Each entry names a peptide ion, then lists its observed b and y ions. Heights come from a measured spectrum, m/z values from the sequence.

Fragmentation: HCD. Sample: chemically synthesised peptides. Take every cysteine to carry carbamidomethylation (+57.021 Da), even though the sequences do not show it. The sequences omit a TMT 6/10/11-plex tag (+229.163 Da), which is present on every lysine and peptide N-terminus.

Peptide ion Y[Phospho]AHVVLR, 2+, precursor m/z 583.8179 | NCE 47
175.119 ... 1000 "y1"
681.296 ... 734 "b3"
473.200 ... 356 "b1"
544.237 ... 345 "b2"
288.203 ... 211 "y2"
387.271 ... 211 "y3"
486.340 ... 144 "y4"
780.364 ... 100 "b4"
694.436 ... 89 "y6"
390.686 ... 78 "b4++"
623.399 ... 78 "y5"
879.433 ... 22 "b5"
440.220 ... 11 "b5++"

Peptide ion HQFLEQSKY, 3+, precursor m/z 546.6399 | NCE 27
626.371 ... 1000 "y3"
321.682 ... 970 "b3++"
755.440 ... 930 "b4"
884.483 ... 910 "b5"
754.430 ... 720 "y4"
642.356 ... 690 "b3"
442.745 ... 640 "b5++"
883.472 ... 600 "y5"
378.224 ... 530 "b4++"
495.288 ... 500 "b2"
539.339 ... 450 "y2"
248.147 ... 350 "b2++"
506.774 ... 290 "b6++"
367.229 ... 230 "b1"
182.081 ... 200 "y1"
996.556 ... 140 "y6"
377.718 ... 60 "y4++"
550.290 ... 60 "b7++"

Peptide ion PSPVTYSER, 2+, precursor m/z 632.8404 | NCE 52
175.119 ... 1000 "y1"
414.255 ... 660 "b2"
610.376 ... 170 "b4"
304.162 ... 110 "y2"
391.194 ... 90 "y3"
711.424 ... 70 "b5"
554.257 ... 60 "y4"
655.305 ... 40 "y5"
327.223 ... 30 "b1"
511.308 ... 30 "b3"
851.426 ... 30 "y7"
328.156 ... 20 "y5++"
938.458 ... 20 "y8"
754.373 ... 10 "y6"

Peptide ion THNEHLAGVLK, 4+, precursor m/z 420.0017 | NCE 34
376.276 ... 1000 "y1"
424.714 ... 870 "b5++"
489.360 ... 430 "y2"
545.286 ... 300 "b8++"
481.256 ... 200 "b6++"
711.362 ... 170 "b4"
516.775 ... 160 "b7++"
356.185 ... 80 "b4++"
468.277 ... 60 "b2"
582.320 ... 50 "b3"
245.184 ... 40 "y2++"
291.664 ... 30 "b3++"
645.450 ... 30 "y4"
848.421 ... 30 "b5"
283.479 ... 20 "b5+++"
321.173 ... 20 "b6+++"
363.859 ... 20 "b8+++"
331.218 ... 10 "b1"
344.852 ... 10 "b7+++"
588.428 ... 10 "y3"
594.820 ... 10 "b9++"